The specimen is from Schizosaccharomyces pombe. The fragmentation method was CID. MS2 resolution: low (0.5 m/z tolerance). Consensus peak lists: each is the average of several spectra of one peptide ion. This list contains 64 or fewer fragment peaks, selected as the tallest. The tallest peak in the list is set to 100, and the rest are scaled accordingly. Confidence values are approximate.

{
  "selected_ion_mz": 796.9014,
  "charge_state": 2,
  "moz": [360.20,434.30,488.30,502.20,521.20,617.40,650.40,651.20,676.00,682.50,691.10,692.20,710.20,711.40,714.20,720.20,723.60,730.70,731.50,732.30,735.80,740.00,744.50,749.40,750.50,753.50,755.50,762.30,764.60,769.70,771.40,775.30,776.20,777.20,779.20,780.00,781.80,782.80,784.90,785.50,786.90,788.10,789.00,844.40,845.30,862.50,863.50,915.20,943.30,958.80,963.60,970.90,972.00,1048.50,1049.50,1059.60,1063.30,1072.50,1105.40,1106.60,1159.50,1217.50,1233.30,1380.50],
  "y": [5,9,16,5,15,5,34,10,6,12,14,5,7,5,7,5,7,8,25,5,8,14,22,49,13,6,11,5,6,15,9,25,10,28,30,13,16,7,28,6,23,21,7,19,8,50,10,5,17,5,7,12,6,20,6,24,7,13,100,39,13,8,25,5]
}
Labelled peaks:
434.30 y4
521.20 y5
650.40 y6
749.40 y7
862.50 y8
1048.50 y9
1105.40 y10
617.40 y11++
691.10 y12++
360.20 b3
488.30 b4
844.40 b7
943.30 b8
1072.50 b9
1159.50 b10
714.20 b6-NH3
731.50 b6 or y7-H2O
750.50 y7 isotope
845.30 b7 isotope
863.50 y8 isotope
1049.50 y9 isotope
1106.60 y10 isotope
Proposed peptide: DPFQGWIVESSVTK
How sure: high
Lower-ranked matches: n/a
PTMs: none; Elemental formula: C73H109N17O23; Calculated mass: 1591.7882 Da; Matched intensity: 50%; Backbone bonds with an ion: 9 of 13; From protein: Translation initiation factor IF-2, mitochondrial (SPBC1271.15c, O59683); Location: 345-358; Order not fixed by the main ion series: D1-P2, S11-K14